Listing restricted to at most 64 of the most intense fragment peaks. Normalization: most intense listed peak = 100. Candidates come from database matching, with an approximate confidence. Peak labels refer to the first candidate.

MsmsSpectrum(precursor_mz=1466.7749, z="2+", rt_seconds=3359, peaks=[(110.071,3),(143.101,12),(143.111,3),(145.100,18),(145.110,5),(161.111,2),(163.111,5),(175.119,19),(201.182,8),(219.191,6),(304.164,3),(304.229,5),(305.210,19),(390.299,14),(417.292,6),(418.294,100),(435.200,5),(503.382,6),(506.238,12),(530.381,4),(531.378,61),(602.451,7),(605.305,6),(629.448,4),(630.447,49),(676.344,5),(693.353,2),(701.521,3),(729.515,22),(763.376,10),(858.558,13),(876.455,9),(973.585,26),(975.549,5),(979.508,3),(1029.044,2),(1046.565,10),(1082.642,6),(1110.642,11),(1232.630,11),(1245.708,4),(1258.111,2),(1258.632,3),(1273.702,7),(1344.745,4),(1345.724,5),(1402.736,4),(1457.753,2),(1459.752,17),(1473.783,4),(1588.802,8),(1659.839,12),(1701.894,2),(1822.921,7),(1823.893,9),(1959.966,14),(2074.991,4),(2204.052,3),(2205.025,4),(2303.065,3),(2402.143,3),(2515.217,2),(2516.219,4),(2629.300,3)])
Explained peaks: 175.12 (y1 +R); 304.16 (y2 +E); 435.20 (y3 +M); 506.24 (y4 +A); 605.31 (y5 +V); 676.34 (y6 +A); 763.38 (y7 +S); 876.46 (y8 +L); 1046.57 (y10 +AV); 1232.63 (y12 +GE); 1345.72 (y13 +I); 1402.74 (y14 +G); 1459.75 (y15 +G); 1588.80 (y16 +E); 1659.84 (y17 +A); 1959.97 (y19 +HY); 2074.99 (y20 +D); 2303.07 (y22 +VE); 2402.14 (y23 +V); 2515.22 (y24 +I); 1258.11 (y24^2+); 418.29 (b1 +[iTRAQ8plex]-I); 531.38 (b2 +I); 630.45 (b3 +V); 729.52 (b4 +V); 858.56 (b5 +E); 973.59 (b6 +D); 1110.64 (b7 +H); 1273.70 (b8 +Y); 1344.75 (b9 +A); 1473.78 (b10 +E); 979.51 (b16^2+); 1029.04 (b17^2+ +V); 693.35 (y14-17^2+); 390.30 (a1); 503.38 (a2); 602.45 (a3); 701.52 (a4); 1082.64 (a7); 1245.71 (a8); 1457.75 (precursor-18^2+); 110.07 (immonium H); 305.21 (tag ion); 2516.22 (y24 iso1)
Top candidate: [iTRAQ8plex]-IIVVEDHYAEGGIGEAVLSAVAMER
Estimated confidence: firm, 99%
Mods: an iTRAQ 8-plex tag on the N-terminus; Formula: C122[13C]7H210N33[15N]O41S; Precursor error: +1.2 ppm; Share of listed intensity explained: 82%; Cleavages seen: 23 of 24; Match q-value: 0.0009; Source protein: transketolase (C7M84_021151, A0A423SA92); Location: 561-585; Protein's organism: Penaeus vannamei; Precursor neutral mass: 2931.535 Da

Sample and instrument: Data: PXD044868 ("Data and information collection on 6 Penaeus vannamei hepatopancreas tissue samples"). The sample derives from Penaeus vannamei. Sample conditions: material: hepatopancreas; treatment: white spot syndrome virus infection; time: 12 h post infection. The proteins had been digested by trypsin. Spectra were acquired on Q Exactive HF.